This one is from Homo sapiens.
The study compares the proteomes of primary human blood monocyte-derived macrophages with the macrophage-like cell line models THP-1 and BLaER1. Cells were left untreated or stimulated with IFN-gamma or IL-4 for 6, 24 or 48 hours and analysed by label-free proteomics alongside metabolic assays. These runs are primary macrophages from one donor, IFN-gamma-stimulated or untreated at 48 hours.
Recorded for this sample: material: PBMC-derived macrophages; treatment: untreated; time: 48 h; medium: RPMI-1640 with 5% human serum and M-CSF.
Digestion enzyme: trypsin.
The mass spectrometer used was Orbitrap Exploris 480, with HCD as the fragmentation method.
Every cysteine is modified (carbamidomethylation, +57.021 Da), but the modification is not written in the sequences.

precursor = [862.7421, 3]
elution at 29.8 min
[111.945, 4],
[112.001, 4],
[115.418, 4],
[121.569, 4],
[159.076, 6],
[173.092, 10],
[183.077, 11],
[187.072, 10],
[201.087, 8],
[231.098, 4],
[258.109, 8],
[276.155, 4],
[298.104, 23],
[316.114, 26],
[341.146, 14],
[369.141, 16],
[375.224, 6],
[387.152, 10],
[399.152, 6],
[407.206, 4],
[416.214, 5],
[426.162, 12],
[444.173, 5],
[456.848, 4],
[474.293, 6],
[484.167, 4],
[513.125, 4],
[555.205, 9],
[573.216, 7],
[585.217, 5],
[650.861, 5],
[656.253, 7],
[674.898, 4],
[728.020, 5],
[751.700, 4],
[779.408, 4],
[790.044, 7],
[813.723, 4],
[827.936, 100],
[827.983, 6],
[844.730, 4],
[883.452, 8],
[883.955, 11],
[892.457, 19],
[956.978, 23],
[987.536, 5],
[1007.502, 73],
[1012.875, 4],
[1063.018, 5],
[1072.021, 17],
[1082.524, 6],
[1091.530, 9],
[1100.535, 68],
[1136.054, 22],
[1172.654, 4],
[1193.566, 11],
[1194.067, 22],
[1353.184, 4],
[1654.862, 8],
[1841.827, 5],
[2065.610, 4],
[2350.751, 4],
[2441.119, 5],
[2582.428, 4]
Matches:
  EADAGETEEPGAEGAGKGEEVVVVEK (99%)
PTMs: none; Calculated monoisotopic mass: 2585.1981 Da; Precursor error: +2.5 ppm; Matched intensity: 82%; Bonds covered: 15 of 25; Protein: Apolipoprotein B receptor (APOBR, Q0VD83); Location: 230-255; Taxon: Homo sapiens
Annotated peaks: 276.155 = y2, 375.224 = y3, 474.293 = y4, 987.536 = y9, 1172.654 = y11, 650.861 = y13++, 779.408 = y16++, 1654.862 = y17, 827.936 = y17++, 892.457 = y18++, 956.978 = y19++, 1007.502 = y20++, 1072.021 = y21++, 1100.535 = y22++, 1136.054 = y23++, 1193.566 = y24++, 201.087 = b2, 316.114 = b3, 387.152 = b4, 444.173 = b5, 573.216 = b6, 883.452 = y18-H2O++, 1063.018 = y21-H2O++, 1091.530 = y22-H2O++, 183.077 = b2-H2O, 298.104 = b3-H2O, 369.141 = b4-H2O, 426.162 = b5-H2O, 555.205 = b6-H2O, 656.253 = b7-H2O, 173.092 = a2, 159.076 = int AD-CO, 187.072 = int AD, 231.098 = int ET, 258.109 = int ADA, 883.955 = y18-H2O++ M+1, 1194.067 = y24++ M+1